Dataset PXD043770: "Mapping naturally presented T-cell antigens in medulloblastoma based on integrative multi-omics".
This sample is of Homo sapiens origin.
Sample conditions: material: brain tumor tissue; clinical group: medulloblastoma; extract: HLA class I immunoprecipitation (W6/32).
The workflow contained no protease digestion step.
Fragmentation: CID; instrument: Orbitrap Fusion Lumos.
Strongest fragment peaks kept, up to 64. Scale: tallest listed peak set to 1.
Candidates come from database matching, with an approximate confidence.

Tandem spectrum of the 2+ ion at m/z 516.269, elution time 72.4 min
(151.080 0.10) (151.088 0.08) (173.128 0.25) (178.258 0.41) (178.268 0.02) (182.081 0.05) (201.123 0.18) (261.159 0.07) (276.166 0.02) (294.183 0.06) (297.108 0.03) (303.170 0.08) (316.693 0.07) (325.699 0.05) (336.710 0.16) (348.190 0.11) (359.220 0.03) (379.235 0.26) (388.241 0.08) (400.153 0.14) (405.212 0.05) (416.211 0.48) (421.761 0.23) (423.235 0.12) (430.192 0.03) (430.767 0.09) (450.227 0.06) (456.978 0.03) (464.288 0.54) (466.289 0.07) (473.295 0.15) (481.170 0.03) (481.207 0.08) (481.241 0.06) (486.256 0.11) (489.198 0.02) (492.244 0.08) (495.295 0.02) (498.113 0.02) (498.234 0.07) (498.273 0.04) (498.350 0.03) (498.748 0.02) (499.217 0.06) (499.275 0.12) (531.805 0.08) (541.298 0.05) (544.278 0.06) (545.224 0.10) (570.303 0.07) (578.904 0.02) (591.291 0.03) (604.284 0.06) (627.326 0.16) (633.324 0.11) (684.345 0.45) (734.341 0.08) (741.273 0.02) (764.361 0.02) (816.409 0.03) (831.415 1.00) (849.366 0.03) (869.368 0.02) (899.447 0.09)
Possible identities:
1) TVFGEVPHF-[Amidated]	secure
Elemental formula: C50H70N12O12; Theoretical neutral mass: 1030.5236 Da; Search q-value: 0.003; Protein: PR domain zinc finger protein 14 (PRDM14, Q9GZV8); Location: 258-266; Observed mass: 1030.523 Da
Peak annotations: 173.128 -> a2, 201.123 -> b2, 348.190 -> b3, 405.212 -> b4, 416.211 -> y7^2, 627.326 -> y5, 633.324 -> b6, 684.345 -> y6, 831.415 -> y7